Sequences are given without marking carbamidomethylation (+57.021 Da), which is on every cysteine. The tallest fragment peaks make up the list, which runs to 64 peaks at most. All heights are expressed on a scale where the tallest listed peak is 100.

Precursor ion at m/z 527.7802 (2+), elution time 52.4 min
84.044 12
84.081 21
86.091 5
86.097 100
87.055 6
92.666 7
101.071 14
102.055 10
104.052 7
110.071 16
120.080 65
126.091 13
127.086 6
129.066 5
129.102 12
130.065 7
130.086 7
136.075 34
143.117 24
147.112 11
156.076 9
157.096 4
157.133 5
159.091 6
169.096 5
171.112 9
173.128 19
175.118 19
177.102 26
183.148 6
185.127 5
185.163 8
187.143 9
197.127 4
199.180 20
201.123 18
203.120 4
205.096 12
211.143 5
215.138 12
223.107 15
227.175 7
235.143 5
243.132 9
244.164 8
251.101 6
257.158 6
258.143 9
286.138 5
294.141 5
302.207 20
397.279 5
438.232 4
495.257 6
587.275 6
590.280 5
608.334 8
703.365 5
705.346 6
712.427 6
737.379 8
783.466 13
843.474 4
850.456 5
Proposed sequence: GFLEIGYQK (90%)
PTMs: none; Elemental formula: C50H75N11O14; Calculated mass: 1053.5495 Da; Mass error: -3.5 ppm; Backbone bonds with an ion: 6 of 8; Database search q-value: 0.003; Protein match: Alpha-2-macroglobulin-like protein 1 (A2ML1, A8K2U0); Species: Homo sapiens
Labelled peaks: 84.04 -> imm E-H2O, 84.08 -> imm K-NH3, 86.10 -> imm L/I, 101.07 -> imm Q, 102.06 -> imm E, 120.08 -> imm F, 129.10 -> y1-H2O, 130.09 -> y1-NH3, 136.08 -> imm Y, 147.11 -> y1, 177.10 -> a2, 205.10 -> b2, 257.16 -> y2-H2O, 258.14 -> y2-NH3, 438.23 -> y3, 495.26 -> y4, 608.33 -> y5, 737.38 -> y6, 850.46 -> y7

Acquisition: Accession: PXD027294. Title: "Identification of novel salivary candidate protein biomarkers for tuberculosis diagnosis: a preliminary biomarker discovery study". The material is from Homo sapiens. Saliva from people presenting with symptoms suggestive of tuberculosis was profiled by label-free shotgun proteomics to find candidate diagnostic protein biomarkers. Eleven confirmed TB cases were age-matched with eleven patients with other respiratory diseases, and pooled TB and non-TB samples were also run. Conditions of this sample: material: saliva. The proteins underwent trypsin digestion. Mass spectrometer: Q Exactive. Fragmentation method: HCD.